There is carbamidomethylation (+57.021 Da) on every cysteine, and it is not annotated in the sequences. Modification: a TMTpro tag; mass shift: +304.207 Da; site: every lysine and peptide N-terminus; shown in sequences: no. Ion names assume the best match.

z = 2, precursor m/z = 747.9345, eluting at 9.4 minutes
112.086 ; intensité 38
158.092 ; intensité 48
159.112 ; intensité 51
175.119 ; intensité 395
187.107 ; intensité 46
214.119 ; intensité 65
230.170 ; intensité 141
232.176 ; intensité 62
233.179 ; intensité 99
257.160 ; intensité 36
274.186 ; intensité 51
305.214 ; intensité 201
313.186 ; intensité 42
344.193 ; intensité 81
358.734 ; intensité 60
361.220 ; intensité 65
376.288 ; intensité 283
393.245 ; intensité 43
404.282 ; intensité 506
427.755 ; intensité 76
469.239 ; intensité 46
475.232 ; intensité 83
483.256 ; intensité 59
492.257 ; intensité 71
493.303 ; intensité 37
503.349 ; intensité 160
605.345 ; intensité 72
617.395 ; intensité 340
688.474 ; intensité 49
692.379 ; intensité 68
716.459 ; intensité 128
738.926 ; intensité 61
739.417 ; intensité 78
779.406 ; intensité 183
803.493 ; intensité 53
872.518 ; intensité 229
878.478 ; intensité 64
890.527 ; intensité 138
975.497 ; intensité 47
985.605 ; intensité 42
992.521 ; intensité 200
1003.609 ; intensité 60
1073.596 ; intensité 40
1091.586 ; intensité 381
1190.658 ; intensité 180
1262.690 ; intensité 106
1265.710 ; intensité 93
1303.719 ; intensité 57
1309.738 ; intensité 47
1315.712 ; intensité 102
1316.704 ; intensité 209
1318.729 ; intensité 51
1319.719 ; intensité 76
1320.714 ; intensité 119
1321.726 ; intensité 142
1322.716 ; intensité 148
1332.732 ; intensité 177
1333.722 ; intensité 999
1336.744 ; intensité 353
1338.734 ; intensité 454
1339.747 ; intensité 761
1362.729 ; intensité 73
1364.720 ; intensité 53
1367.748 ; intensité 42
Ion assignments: 112.086 = immonium R-NH3, 158.092 = y1-NH3, 159.112 = int(VS-CO), 175.119 = y1, 187.107 = int(VS), 214.119 = int(VN), 257.160 = y2-NH3, 274.186 = y2, 305.214 = intact tag, 313.186 = int(VNV), 344.193 = y3-NH3, 361.220 = y3, 376.288 = a1, 404.282 = b1, 475.232 = y4-NH3, 492.257 = y4, 503.349 = b2, 605.345 = y5, 617.395 = b3, 692.379 = y6, 716.459 = b4, 738.926 = precursor-H2O²⁺, 739.417 = precursor-NH3²⁺, 779.406 = y7, 803.493 = b5, 872.518 = b6-H2O, 878.478 = y8, 890.527 = b6, 975.497 = y9-NH3, 985.605 = b7-H2O, 992.521 = y9, 1003.609 = b7, 1091.586 = y10, 1303.719 = b10-NH3
Interpretation: VVNVSSIMSVR (confidence 99%)
Modified residues: only the fixed ones
Theoretical neutral mass: 1493.8560 Da
Precursor mass error: -1.1 ppm
Backbone bonds with an ion: 10 of 10
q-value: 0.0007
Species: Homo sapiens
Precursor neutral mass: 1493.854 Da

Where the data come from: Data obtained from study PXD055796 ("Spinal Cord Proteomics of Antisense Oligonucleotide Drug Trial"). Sample: Homo sapiens. Digestion was done with trypsin. These are HCD spectra acquired on Orbitrap Astral.